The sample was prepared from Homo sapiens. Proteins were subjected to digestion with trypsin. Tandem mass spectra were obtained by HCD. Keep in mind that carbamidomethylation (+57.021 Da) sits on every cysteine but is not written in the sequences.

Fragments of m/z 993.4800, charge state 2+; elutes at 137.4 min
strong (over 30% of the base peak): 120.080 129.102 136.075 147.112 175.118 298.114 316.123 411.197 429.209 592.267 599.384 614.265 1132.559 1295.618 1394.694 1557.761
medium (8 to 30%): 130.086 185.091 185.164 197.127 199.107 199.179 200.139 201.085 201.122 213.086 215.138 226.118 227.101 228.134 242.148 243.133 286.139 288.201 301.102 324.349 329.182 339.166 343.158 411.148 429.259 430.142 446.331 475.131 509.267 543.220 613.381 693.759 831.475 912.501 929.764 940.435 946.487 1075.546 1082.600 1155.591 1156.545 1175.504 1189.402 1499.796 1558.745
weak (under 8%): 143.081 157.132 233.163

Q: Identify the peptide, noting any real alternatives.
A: [+43.0058]-GNTLYVYGEDMTPTLLR (0.99)

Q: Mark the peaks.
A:
136.075: imm Y
175.118: y1+
197.127: TL-H2O internal
199.107: TP internal
215.138: TL internal
288.201: y2+
298.114: b3-H2O+
316.123: b3+
329.182: NTL internal
411.197: b4-H2O+
429.209: b4+
592.267: b5+
599.384: y5+
831.475: y7+
946.487: y8+
1075.546: y9+
1132.559: y10+
1295.618: y11+
1394.694: y12+
1557.761: y13+

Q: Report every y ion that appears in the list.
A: y1, y2, y5, y7, y8, y9, y10, y11, y12 and y13.